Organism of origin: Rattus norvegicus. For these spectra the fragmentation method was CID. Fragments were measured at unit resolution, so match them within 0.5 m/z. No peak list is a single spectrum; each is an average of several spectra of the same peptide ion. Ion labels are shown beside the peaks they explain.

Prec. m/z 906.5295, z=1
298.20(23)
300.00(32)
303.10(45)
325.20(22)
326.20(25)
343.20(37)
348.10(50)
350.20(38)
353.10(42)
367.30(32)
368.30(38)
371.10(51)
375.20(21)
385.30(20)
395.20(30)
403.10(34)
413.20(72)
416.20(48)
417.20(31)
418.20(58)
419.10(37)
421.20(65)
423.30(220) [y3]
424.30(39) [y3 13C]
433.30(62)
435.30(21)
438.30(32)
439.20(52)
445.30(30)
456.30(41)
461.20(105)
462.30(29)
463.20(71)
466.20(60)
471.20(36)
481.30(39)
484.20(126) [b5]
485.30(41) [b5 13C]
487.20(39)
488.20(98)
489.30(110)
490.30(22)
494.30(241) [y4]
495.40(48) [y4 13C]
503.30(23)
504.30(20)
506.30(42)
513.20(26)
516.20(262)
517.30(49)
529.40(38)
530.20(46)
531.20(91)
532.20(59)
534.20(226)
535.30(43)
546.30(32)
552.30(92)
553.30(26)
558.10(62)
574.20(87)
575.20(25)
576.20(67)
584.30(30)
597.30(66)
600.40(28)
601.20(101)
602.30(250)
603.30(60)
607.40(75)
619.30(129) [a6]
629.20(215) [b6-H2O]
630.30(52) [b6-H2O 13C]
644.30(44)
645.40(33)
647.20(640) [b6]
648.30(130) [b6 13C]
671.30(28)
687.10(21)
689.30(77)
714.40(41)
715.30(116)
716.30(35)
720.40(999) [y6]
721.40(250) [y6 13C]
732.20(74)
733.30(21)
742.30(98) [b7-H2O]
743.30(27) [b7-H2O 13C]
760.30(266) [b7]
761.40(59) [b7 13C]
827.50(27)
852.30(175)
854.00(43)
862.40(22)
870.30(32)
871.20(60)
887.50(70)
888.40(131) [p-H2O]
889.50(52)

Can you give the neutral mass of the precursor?
905.522 Da. Working: subtract the proton mass 1.00728 from the m/z, then multiply by 1.

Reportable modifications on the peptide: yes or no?
Modifications to report: none.

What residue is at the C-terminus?
K, lysine.

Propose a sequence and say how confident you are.
1) ADLIAYLK, very high